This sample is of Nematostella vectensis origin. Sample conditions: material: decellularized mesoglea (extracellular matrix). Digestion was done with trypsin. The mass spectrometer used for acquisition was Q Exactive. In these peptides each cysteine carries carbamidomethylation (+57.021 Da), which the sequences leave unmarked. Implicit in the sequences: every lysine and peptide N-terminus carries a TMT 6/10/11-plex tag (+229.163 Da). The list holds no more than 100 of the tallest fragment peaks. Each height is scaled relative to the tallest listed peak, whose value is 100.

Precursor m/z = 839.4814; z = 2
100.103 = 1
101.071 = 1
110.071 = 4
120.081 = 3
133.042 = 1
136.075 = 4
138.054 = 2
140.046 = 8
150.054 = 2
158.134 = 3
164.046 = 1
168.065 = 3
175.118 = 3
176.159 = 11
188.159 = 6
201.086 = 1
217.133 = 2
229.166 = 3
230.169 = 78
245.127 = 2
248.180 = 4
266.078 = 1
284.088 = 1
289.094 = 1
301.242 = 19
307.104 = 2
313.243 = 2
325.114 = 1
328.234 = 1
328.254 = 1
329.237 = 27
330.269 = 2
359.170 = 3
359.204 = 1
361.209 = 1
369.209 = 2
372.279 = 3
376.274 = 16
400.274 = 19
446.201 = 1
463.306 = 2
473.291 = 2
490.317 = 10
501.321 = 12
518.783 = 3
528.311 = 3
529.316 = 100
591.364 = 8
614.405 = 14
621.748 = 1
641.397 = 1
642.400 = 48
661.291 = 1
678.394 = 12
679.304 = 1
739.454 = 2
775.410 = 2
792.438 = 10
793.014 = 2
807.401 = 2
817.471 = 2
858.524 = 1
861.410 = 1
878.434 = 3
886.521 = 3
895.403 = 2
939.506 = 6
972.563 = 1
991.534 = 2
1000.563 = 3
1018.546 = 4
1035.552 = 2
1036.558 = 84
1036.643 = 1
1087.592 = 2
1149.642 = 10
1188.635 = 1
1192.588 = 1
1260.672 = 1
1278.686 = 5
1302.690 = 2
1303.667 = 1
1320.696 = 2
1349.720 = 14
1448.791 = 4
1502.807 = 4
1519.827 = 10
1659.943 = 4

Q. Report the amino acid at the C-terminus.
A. Residue: lysine (K).

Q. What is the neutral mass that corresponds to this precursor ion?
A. The neutral mass is 1676.948 Da, from (m/z − 1.00728) × 2.

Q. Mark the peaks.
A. {"y1": 376.274, "y2": 490.317, "y3": 591.364, "y4": 678.394, "y5": 792.438, "y6": 939.506, "y7": 1036.558, "y7++": 518.783, "y8": 1149.642, "y9": 1278.686, "y10": 1349.720, "b1": 329.237, "b2": 400.274, "b3": 529.316, "b4": 642.400, "b5": 739.454, "b6": 886.521, "b7": 1000.563, "b8": 1087.592, "b9": 1188.635, "b10": 1302.690, "y2-NH3": 473.291, "y5-NH3": 775.410, "y7-H2O": 1018.546, "y9-H2O": 1260.672, "a1": 301.242, "a2": 372.279, "a3": 501.321, "a4": 614.405, "a6": 858.524, "a7": 972.563, "int. AE": 201.086, "int. PF-CO": 217.133, "int. PF": 245.127, "int. PFN": 359.170, "int. PFNS": 446.201, "int. PFNSTN": 661.291, "Imm-F": 120.081, "tag ion": 230.169}

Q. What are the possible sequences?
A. VAEIPFNSTNK
Probability correct: 0.99